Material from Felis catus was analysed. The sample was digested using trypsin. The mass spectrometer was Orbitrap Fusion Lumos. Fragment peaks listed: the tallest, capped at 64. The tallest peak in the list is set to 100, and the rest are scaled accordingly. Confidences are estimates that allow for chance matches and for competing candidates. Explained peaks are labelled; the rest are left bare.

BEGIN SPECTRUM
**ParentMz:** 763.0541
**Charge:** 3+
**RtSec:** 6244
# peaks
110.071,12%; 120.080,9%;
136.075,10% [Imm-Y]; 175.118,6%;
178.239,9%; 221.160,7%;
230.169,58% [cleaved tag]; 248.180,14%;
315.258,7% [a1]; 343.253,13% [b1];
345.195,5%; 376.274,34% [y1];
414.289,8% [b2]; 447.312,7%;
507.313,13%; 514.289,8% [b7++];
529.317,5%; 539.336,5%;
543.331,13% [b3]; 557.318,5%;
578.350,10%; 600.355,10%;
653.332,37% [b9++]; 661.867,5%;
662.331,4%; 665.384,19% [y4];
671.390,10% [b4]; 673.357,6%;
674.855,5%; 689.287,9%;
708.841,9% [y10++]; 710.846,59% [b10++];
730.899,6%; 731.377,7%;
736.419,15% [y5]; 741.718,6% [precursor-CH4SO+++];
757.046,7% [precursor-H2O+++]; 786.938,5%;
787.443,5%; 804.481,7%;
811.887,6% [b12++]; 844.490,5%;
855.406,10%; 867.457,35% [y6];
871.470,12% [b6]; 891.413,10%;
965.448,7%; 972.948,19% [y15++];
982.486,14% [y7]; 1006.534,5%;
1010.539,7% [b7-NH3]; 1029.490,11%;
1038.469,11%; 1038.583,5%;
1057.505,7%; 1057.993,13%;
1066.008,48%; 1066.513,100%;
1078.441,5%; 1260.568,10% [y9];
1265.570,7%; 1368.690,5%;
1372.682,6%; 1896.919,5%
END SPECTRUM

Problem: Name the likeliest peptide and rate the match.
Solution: (+229.16)-LAEQAERYDDMAAAM(+15.99)K(+229.16)
Chance of being right: 0.95
Alternative assignments: none in contention

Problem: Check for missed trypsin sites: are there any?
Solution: 1, on the C-terminal side of R7.

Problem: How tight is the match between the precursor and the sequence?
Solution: Calculation gives m/z 763.0536, hence an error of +0.6 ppm.

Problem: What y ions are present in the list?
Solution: y1, y4, y5, y6, y7, y9, y10 and y15.